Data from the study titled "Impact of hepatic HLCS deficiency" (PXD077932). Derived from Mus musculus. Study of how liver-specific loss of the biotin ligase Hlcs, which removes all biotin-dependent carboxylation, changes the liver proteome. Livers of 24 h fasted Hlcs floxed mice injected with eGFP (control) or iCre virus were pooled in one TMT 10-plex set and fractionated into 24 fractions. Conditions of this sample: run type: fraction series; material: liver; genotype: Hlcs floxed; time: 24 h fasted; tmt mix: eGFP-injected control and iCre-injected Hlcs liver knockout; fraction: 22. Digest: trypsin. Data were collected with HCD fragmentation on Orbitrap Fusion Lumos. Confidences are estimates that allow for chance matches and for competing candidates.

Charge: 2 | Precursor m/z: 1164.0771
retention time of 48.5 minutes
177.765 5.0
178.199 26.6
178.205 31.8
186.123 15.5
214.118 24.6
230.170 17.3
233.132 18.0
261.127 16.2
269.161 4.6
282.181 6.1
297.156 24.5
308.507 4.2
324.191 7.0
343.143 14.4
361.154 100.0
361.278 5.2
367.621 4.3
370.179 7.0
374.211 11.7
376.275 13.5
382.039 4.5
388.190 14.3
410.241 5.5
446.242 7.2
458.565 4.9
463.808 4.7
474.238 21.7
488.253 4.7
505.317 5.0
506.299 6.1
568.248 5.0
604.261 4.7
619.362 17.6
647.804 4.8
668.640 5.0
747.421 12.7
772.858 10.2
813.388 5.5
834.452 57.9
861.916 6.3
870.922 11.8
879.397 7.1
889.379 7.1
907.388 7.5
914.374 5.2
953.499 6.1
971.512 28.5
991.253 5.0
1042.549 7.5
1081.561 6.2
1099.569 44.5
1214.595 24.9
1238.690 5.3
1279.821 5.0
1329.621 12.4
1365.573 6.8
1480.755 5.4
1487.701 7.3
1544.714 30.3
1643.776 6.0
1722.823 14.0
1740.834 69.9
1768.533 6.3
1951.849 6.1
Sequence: NVM(ox)LLPVGSADDGAHSQNEK(tmt) - 99%
Modified residues: oxidation on M3 and a TMT 6/10/11-plex tag on K20 | Elemental formula: C94[13C]4H160N27[15N]O35S | Monoisotopic mass: 2326.1426 Da | Mass error: -1.3 ppm | Intensity explained: 75% | Neutral mass: 2326.140 Da | Residues the ladder does not order: N1-V2, S9-A10
Fragment annotation:
177.765 5.0 "unassigned"
178.199 26.6 "unassigned"
178.205 31.8 "unassigned"
186.123 15.5 "a2"
214.118 24.6 "b2"
230.170 17.3 "cleaved tag"
233.132 18.0 "internal M(ox)L-CO"
261.127 16.2 "internal M(ox)L"
269.161 4.6 "unassigned"
282.181 6.1 "unassigned"
297.156 24.5 "b3-CH4SO"
308.507 4.2 "unassigned"
324.191 7.0 "unassigned"
343.143 14.4 "b3-H2O"
361.154 100.0 "b3"
361.278 5.2 "unassigned"
367.621 4.3 "unassigned"
370.179 7.0 "unassigned"
374.211 11.7 "internal M(ox)LL"
376.275 13.5 "y1"
382.039 4.5 "unassigned"
388.190 14.3 "unassigned"
410.241 5.5 "b4-CH4SO"
446.242 7.2 "a4"
458.565 4.9 "unassigned"
463.808 4.7 "unassigned"
474.238 21.7 "b4"
488.253 4.7 "unassigned"
505.317 5.0 "y2"
506.299 6.1 "unassigned"
568.248 5.0 "unassigned"
604.261 4.7 "unassigned"
619.362 17.6 "y3"
647.804 4.8 "unassigned"
668.640 5.0 "unassigned"
747.421 12.7 "y4"
772.858 10.2 "y13(2+)"
813.388 5.5 "y14-H2O(2+)"
834.452 57.9 "y5"
861.916 6.3 "y15-H2O(2+)"
870.922 11.8 "y15(2+)"
879.397 7.1 "unassigned"
889.379 7.1 "unassigned"
907.388 7.5 "unassigned"
914.374 5.2 "unassigned"
953.499 6.1 "y6-H2O"
971.512 28.5 "y6"
991.253 5.0 "unassigned"
1042.549 7.5 "y7"
1081.561 6.2 "y8-H2O"
1099.569 44.5 "y8"
1214.595 24.9 "y9"
1238.690 5.3 "unassigned"
1279.821 5.0 "unassigned"
1329.621 12.4 "y10"
1365.573 6.8 "unassigned"
1480.755 5.4 "unassigned"
1487.701 7.3 "y12"
1544.714 30.3 "y13"
1643.776 6.0 "y14"
1722.823 14.0 "y15-H2O"
1740.834 69.9 "y15"
1768.533 6.3 "unassigned"
1951.849 6.1 "unassigned"